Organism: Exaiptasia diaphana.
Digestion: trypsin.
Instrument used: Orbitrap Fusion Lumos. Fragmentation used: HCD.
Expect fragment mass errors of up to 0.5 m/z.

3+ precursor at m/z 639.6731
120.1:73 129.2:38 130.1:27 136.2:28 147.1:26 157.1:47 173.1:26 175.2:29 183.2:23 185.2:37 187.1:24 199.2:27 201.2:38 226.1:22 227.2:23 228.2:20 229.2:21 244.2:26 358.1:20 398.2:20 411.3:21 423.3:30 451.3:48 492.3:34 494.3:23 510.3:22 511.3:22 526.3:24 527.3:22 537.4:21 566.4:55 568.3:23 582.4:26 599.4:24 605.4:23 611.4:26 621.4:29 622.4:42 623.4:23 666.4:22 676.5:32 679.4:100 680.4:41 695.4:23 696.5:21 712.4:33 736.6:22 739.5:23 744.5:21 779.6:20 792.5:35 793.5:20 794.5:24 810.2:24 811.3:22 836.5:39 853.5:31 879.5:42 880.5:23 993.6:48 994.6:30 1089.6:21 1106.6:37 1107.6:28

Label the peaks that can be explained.
120.1 → imm F
157.1 → a2 or y1-H2O
175.2 → y1
185.2 → b2
226.1 → y3++
451.3 → y3
566.4 → y4
599.4 → b6
676.5 → b13++
679.4 → y5
680.4 → y5 iso1
695.4 → b7-NH3
712.4 → b7
736.6 → y13-H2O++
792.5 → y6
793.5 → y6 iso1
879.5 → y7
880.5 → y7 iso1
993.6 → y8
994.6 → y8 iso1
1089.6 → y9-NH3
1106.6 → y9

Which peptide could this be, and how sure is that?
ALENGNIVLNSLLDFER
Confidence: 99%

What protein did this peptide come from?
Uncharacterized protein (A0A913X7I8), residues 1973 to 1989.

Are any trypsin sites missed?
There are none.

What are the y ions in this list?
y1, y3, y4, y5, y6, y7, y8 and y9.

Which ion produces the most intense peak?
You are looking at y5 at m/z 679.4, which corresponds to the last 5 residues (LDFER), charge 1+.